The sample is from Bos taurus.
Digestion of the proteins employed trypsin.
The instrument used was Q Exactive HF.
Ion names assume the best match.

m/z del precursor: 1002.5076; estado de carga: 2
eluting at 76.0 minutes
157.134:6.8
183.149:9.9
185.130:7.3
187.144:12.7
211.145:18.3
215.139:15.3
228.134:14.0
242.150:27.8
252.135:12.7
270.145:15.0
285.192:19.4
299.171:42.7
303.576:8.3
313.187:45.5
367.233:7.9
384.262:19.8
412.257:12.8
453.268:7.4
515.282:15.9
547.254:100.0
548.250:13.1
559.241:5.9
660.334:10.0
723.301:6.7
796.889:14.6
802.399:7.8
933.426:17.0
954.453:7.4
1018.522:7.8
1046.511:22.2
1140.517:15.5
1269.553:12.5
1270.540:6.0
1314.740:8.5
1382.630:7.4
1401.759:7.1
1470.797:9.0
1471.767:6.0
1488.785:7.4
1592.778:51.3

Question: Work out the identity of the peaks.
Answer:
547.254,y4
660.334,y5
954.453,y7
1140.517,y9
1269.553,y10
1382.630,y11
1592.778,y13
796.889,y13 2+
185.130,b2
242.150,b3
313.187,b4
412.257,b5
157.134,a2
285.192,a4
384.262,a5
183.149,int PL-CO
211.145,int PL
228.134,int GAV

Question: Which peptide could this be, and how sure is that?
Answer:
  AIGAVPLIQ[+0.9840]GEYMIPC[+71.0371]EK - 0.99

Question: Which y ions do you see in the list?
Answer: y4, y5, y7, y9, y10, y11 and y13.

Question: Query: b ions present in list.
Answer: b2, b3, b4 and b5.